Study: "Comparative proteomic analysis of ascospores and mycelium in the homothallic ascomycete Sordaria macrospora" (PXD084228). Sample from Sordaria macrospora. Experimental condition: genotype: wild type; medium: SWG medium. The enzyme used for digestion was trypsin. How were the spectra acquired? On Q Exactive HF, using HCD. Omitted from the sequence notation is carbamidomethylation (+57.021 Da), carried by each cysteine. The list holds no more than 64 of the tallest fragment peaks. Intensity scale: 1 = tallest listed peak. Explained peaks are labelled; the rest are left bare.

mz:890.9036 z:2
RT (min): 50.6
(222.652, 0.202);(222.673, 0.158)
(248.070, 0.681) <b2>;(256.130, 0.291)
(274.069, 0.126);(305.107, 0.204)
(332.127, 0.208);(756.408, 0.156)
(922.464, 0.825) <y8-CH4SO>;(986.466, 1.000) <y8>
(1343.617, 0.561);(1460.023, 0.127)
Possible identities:
1. SCVTM[+15.9949]TVPFM[+15.9949]DAYVK 60%